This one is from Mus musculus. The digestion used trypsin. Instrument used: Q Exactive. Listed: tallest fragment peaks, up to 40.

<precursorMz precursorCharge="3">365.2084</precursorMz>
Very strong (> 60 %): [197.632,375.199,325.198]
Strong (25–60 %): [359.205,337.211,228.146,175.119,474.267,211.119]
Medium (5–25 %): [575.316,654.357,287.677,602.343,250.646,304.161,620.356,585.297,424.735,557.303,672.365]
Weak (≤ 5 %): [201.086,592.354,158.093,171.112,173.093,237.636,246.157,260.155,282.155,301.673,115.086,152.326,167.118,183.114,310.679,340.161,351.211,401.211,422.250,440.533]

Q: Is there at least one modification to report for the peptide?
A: No, there is none to report.

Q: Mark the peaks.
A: 175.119: y1 +R | 304.161: y2 +E | 375.199: y3 +A | 474.267: y4 +V | 237.636: y4++ | 575.316: y5 +T | 672.365: y6 +P | 228.146: b2 +AR | 325.198: b3 +P | 422.250: b4 +P | 260.155: b5++ +P | 620.356: b6 +T | 310.679: b6++ | 158.093: y1-NH3 | 557.303: y5-H2O | 654.357: y6-H2O | 424.735: y8-H2O++ | 211.119: b2-NH3 | 602.343: b6-H2O | 301.673: b6-H2O++ | 351.211: b7-H2O++ | 592.354: a6 | 359.205: precursor-H2O+++ | 171.112: int VA | 173.093: int AE-CO | 201.086: int AE

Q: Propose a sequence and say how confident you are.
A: ARPPPTVAER, probability 99%

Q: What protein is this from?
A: BTB/POZ domain-containing protein 17 (Btbd17, Q9DB72), residues 241 to 250.

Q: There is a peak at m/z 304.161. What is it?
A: The peak at m/z 304.161 is the ion y2, which here means the last 2 residues (ER), charge 1+.

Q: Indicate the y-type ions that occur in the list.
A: y1, y2, y3, y4, y5 and y6.